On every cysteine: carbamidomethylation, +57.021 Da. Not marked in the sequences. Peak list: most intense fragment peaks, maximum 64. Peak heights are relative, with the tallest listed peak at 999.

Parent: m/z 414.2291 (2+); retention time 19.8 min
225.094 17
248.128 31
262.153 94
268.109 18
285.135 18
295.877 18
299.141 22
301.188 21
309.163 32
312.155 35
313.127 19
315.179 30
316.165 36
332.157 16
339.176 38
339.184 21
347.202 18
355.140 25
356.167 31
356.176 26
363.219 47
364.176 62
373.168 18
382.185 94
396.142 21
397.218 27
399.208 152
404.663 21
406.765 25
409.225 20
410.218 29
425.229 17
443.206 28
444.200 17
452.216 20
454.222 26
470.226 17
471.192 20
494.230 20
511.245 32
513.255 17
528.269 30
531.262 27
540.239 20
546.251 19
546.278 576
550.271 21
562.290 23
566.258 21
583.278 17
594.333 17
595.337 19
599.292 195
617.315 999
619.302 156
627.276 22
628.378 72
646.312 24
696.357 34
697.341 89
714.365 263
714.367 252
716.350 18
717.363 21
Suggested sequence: LPAFHSR
P(correct): 99%
Modified residues: none; Theoretical neutral mass: 826.4450 Da; Precursor error: -1.6 ppm; Bonds covered: 5 of 6; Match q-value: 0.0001; Protein's organism: Caulobacter vibrioides; Measured neutral mass: 826.444 Da
Peak identities: 262.15 = y2 +SR, 399.21 = y3 +H, 546.28 = y4 +F, 617.32 = y5 +A, 309.16 = y5^2+, 714.37 = y6 +P, 382.19 = y3-NH3, 528.27 = y4-H2O, 696.36 = y6-H2O, 697.34 = y6-NH3, 285.14 = FH internal, 316.17 = PAF internal, 443.21 = AFHS internal

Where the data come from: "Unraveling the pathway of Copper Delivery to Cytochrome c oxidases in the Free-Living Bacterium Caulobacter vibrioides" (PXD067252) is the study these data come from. The biological material was derived from Caulobacter vibrioides NA1000. Proteolytic enzyme: trypsin. Instrument used: timsTOF Pro.